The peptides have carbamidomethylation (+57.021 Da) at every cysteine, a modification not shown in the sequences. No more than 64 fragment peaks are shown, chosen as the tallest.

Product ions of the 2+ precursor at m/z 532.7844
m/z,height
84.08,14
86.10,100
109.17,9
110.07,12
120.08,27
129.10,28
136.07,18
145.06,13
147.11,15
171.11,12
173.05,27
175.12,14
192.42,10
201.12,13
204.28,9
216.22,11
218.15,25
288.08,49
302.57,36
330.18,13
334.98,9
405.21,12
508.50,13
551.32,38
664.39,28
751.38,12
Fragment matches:
- y1 +K, 147.11
- y2 +A, 218.15
- y5 +FSV, 551.32
- y6 +I, 664.39
- b2 +DG, 173.05
- b3 +D, 288.08
- y1-H2O, 129.10
- y2-NH3, 201.12
- a2, 145.06
- int. VA, 171.11
- int. FSVA, 405.21
- immonium K-NH3, 84.08
- immonium L/I, 86.10
- immonium F, 120.08
Rank 1: DGDLIFSVAK
Certainty: 99%
Also possible: n/a
Theoretical neutral mass: 1063.5550 Da; Bond coverage: 6 of 9; Organism: Aspergillus brasiliensis; Order not shown by the fragments: D1-G2, F6-V8

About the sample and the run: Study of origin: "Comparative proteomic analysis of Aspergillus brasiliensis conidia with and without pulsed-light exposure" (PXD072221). The material is from Aspergillus brasiliensis CBS 101740. Experimental condition: strain: CBS 101740; material: conidia; treatment: untreated control; dose: 0 J/cm2. Digestion was done with trypsin. The spectra were recorded on Q Exactive HF.